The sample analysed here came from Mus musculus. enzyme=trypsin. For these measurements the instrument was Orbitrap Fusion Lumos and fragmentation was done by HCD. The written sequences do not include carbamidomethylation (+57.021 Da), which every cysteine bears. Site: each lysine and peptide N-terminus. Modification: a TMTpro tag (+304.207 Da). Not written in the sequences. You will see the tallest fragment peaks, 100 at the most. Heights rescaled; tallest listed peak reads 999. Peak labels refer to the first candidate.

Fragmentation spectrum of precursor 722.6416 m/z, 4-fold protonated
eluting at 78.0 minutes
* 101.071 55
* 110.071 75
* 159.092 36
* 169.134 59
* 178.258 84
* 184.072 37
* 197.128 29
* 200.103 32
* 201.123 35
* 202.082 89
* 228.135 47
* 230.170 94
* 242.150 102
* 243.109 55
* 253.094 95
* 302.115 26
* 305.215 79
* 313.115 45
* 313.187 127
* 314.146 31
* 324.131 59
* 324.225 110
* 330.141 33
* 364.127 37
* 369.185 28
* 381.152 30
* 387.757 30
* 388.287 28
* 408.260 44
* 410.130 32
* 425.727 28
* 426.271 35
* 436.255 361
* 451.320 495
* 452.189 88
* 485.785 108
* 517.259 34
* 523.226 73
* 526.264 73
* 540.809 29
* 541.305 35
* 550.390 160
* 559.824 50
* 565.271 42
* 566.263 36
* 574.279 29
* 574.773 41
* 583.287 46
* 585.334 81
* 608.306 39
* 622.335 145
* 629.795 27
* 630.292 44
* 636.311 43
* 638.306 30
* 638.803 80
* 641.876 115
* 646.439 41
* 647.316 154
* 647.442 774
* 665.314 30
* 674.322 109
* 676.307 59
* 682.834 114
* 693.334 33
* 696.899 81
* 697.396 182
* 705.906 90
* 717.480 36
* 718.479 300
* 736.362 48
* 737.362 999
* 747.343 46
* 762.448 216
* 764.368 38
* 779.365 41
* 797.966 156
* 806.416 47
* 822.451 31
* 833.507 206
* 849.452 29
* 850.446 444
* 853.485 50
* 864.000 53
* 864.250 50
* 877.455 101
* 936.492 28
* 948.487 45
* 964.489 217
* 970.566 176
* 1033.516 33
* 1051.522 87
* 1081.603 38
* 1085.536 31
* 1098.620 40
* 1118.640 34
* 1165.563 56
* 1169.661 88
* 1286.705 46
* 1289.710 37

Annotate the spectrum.
737.362 [b(3)], 647.442 [y(3)], 451.320 [y(1)], 850.446 [b(4)], 436.255 [b(1)], 718.479 [y(4)], 964.489 [b(5)], 762.448 [y(11)^2], 833.507 [y(5)], 697.396 [y(10)-NH3^2], 970.566 [y(6)], 550.390 [y(2)], 797.966 [y(12)^2], 622.335 [b(2)], 313.187 [int. QAI], 641.876 [y(9)^2], 324.225 [y(3)^2], 485.785 [y(6)^2], 242.150 [int. IQ], 253.094 [int. HD], 705.906 [y(10)^2], 202.082 [int. NS], 1169.661 [y(8)], 452.189 [int. AQHD], 1051.522 [b(6)], 696.899 [y(10)-H2O^2], 585.334 [y(8)^2], 305.215 [cleaved tag], 110.071 [immonium H], 169.134 [int. PV-CO], 324.131 [int. HDA], 1165.563 [b(7)], 101.071 [immonium Q], 243.109 [int. NQ], 853.485 [y(13)-NH3^2], 228.135 [int. LN], 408.260 [a(1)], 1098.620 [y(7)], 1081.603 [y(7)-NH3], 184.072 [int. NS-H2O], 159.092 [immonium W], 541.305 [y(7)-NH3^2], 426.271 [int. AIQI], 330.141 [int. SNQ], 1033.516 [b(6)-H2O], 200.103 [int. QA], 1085.536 [b(16)^2], 822.451 [a(4)], 314.146 [int. NQA], 381.152 [int. QHD], 540.809 [y(7)-H2O^2], 197.128 [int. PV], 936.492 [a(5)], 302.115 [int. WD]

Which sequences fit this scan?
{"MWDLNSNQAIQIAQHDAPVK": "99%"}

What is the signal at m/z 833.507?
m/z: 833.507 | Ion: y(5) | Description: the last 5 residues (DAPVK), charge 1+